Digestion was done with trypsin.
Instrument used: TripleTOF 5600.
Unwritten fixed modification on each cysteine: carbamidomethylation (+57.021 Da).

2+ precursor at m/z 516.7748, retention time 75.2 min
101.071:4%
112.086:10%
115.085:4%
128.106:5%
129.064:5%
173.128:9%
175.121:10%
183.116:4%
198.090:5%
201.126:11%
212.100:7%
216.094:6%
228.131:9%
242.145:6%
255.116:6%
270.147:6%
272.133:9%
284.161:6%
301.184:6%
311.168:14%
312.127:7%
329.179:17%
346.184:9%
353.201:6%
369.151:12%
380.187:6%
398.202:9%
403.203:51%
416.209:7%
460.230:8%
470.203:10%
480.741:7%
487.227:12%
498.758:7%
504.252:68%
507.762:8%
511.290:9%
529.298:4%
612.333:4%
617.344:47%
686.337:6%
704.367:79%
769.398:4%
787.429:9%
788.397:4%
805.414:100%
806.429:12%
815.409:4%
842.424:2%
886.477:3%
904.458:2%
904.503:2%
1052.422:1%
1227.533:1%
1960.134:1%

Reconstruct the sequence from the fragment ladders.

The precursor sits at m/z 516.7748 with charge 2+, so the neutral mass is 1031.535 Da.

y series from the C-terminal end, starting value H2O + H+ (19.018):
y1 175.121: +156.103 = R
y3 346.184: +171.063 = tentatively G + N, order unknown
y4 403.203: +57.019 = G
y5 504.252: +101.049 = T
y6 617.344: +113.092 = L/I
y7 704.367: +87.023 = S
y8 805.414: +101.047 = T
From the last y ion up to MH+: 227.13 = tentatively A + R, or L/I + N, or Q + V, order unknown

Stepping through the b ions from the N-terminus, beginning from a proton (1.007):
b 129.064: +128.057 = tentatively Q, or A + G, order unknown
b 228.131: +99.067 = V
b 329.179: +101.048 = T
b 416.209: +87.030 = S
b 529.298: +113.089 = L/I

So far the sequence reads [gap 128.057]VTSLTG[gap 171.063]R, with masses in place of the unread parts. Any L could be I.

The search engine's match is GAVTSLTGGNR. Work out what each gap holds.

GA accounts for the 128.057 gap (calc. 128.059).
GN accounts for the 171.063 gap (calc. 171.064).
The whole peptide comes to 1031.536 Da, against 1031.535 measured.

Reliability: confident, 99%
Fragment annotation:
ion	m/z
y8	805.41
y7	704.37
y5	504.25
y4	403.20
y6	617.34
b4	329.18
b4-H2O	311.17
y5-NH3	487.23
y1	175.12
immonium R-NH3	112.09
b3	228.13
y3	346.18
b5-H2O	398.20
y2-NH3	272.13
b6-H2O	511.29
parent-H2O^2	507.76
b5	416.21
a4	301.18
b2	129.06
a2	101.07
b6	529.30
y8-NH3	788.40
b7-H2O	612.33
y9-H2O	886.48